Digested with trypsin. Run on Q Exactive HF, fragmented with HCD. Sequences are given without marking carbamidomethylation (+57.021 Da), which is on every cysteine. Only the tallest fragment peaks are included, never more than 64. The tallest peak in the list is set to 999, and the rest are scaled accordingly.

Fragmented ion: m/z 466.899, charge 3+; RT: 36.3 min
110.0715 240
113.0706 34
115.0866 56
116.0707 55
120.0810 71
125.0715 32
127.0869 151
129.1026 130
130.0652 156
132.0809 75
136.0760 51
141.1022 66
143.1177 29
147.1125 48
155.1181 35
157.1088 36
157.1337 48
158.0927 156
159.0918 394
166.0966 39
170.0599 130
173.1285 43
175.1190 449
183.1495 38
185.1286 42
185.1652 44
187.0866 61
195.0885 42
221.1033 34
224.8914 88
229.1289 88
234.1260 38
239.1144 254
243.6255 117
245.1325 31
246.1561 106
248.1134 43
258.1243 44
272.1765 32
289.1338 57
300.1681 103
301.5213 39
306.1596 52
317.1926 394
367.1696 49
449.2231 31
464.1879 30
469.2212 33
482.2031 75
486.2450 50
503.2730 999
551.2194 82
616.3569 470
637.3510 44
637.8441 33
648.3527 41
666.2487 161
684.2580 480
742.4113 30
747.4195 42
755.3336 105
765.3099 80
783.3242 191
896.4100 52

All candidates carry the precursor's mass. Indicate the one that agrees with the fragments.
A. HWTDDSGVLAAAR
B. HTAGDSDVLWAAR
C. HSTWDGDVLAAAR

Candidate B. Matching the b and y ions to the spectrum gives 3 for A, 11 for B and 3 for C.

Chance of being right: 0.99
Peak assignments: 110.0715 -> immonium H, 157.1088 -> y1-H2O, 158.0927 -> y1-NH3, 159.0918 -> immonium W, 175.1190 -> y1, 221.1033 -> b2-H2O, 229.1289 -> y2-NH3, 239.1144 -> b2, 243.6255 -> y4-NH3²⁺, 246.1561 -> y2, 258.1243 -> WA internal, 300.1681 -> y3-NH3, 317.1926 -> y3, 367.1696 -> b4, 464.1879 -> b5-H2O, 482.2031 -> b5, 486.2450 -> y4-NH3, 503.2730 -> y4, 551.2194 -> b6-H2O, 616.3569 -> y5, 666.2487 -> b7-H2O, 684.2580 -> b7, 755.3336 -> a8, 765.3099 -> b8-H2O, 783.3242 -> b8, 896.4100 -> b9